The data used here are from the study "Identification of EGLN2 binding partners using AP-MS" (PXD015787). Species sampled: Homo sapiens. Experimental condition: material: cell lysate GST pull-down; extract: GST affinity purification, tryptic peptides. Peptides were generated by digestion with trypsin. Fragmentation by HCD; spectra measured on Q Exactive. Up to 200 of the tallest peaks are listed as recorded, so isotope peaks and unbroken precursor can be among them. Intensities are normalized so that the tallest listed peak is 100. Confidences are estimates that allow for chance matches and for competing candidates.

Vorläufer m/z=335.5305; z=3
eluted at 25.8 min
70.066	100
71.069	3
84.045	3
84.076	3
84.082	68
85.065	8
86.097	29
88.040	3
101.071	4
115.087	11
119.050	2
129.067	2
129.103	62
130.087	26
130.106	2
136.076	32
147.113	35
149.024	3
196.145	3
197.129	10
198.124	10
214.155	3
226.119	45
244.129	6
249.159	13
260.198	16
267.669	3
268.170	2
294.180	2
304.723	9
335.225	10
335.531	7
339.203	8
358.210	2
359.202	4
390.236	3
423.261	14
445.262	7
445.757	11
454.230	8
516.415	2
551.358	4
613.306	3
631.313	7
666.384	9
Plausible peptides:
1. PQIDKYLK - 99%
Formula: C47H77N11O13
Theoretical neutral mass: 1003.5702 Da
Precursor mass error: -0.6 ppm
Explained intensity: 84%
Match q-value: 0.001
From protein: Glutathione S-transferase class-mu 26 kDa isozyme (P08515)
Protein's organism: Schistosoma japonicum
Neutral mass: 1003.570 Da
Cleavage: one end was not made by the enzyme
Order taken from the database: P1-Q2
Fragment matches: 70.066 -> imm P, 84.082 -> imm K-NH3, 129.103 -> y1-H2O, 226.119 -> b2, 147.113 -> y1, 136.076 -> imm Y, 86.097 -> imm L/I, 130.087 -> y1-NH3, 260.198 -> y2, 423.261 -> y3, 445.757 -> y7-NH3^2+, 198.124 -> a2, 666.384 -> y5, 454.230 -> b4, 339.203 -> b3, 335.531 -> p^3+, 445.262 -> y7-H2O^2+, 244.129 -> int. DK, 101.071 -> imm Q, 551.358 -> y4, 267.669 -> y4-NH3^2+, 84.045 -> imm Q-NH3, 71.069 -> imm P iso1, 390.236 -> y6^2+, 88.040 -> imm D, 130.106 -> y1-H2O iso1, 268.170 -> y4-NH3^2+ iso1